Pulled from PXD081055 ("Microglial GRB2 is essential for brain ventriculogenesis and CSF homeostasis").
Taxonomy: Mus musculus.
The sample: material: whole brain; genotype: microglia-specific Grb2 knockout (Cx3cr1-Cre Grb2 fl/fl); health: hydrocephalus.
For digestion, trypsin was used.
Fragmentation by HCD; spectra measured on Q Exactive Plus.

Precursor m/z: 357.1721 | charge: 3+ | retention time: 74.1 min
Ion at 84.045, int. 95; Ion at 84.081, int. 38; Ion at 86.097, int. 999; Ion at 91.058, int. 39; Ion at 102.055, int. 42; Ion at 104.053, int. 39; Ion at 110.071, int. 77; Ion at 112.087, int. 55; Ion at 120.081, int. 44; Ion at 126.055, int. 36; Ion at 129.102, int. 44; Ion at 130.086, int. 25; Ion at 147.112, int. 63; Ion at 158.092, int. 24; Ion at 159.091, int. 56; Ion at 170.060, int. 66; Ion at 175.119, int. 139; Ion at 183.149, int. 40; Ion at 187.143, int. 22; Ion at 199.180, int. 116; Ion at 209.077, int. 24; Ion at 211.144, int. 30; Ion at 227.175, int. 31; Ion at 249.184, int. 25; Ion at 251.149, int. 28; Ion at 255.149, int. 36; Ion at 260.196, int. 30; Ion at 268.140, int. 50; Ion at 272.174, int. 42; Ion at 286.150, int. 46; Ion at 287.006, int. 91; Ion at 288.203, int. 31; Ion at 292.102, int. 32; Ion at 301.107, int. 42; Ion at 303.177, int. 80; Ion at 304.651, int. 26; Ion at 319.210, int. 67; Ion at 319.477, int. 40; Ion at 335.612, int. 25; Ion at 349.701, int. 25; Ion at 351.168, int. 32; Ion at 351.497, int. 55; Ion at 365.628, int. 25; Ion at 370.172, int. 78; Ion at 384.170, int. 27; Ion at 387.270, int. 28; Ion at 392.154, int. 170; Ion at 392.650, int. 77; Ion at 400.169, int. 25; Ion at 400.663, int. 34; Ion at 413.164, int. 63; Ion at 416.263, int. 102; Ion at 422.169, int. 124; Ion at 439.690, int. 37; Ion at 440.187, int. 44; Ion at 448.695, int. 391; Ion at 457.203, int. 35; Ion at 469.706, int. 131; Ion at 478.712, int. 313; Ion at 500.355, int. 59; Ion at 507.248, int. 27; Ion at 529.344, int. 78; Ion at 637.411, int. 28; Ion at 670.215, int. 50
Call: LLIEMEQR, carrying a calcium ion in place of two protons (+37.947 Da) at an undetermined site, probability 90%
From protein: Creatine kinase B-type (Ckb, Q04447) | Protein positions: 359-366 | Species: Mus musculus | Precursor neutral mass: 1068.494 Da
Fragment matches:
175.119  y1
303.177  y2
365.628  y5^2+
422.169  y6^2+
478.712  y7^2+
319.477  y7^3+
227.175  b2
507.248  b4
158.092  y1-NH3
286.150  y2-NH3
413.164  y6-H2O^2+
469.706  y7-H2O^2+
199.180  a2
351.168  precursor-H2O^3+
351.497  precursor-NH3^3+
84.045  imm. E-H2O
86.097  imm. L/I
102.055  imm. E
104.053  imm. M
112.087  imm. R-NH3